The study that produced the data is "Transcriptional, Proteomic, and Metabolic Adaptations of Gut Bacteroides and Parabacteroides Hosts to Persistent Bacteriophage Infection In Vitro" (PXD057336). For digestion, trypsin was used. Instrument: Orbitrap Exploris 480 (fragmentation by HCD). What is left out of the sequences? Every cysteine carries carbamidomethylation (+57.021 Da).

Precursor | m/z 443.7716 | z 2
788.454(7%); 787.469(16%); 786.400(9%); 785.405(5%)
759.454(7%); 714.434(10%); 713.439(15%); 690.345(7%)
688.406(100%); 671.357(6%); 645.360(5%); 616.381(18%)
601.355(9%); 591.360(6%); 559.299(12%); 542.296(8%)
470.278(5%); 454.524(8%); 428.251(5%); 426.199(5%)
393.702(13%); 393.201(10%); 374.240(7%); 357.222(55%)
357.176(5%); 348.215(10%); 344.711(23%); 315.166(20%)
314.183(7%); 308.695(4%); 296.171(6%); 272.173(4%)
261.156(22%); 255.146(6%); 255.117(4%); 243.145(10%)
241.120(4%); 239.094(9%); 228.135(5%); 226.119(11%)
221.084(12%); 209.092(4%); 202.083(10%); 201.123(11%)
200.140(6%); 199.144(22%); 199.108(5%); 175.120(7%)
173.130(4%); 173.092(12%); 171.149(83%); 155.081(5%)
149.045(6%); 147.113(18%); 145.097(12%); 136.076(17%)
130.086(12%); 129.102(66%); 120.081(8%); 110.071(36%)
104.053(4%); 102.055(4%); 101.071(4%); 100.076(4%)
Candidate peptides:
  VVSNLINK 0.99
Modified residues: none | Molecular formula: C39H71N11O12 | Explained intensity: 32% | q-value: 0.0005 | Order not shown by the fragments: S3-L5
What each peak is:
- y1-H2O, 129.102
- y1-NH3, 130.086
- y1, 147.113
- a2, 171.149
- b2, 199.144
- y2-H2O, 243.145
- y2, 261.156
- int. SNL, 315.166
- y3, 374.240
- int. SNLI, 428.251
- y7, 787.469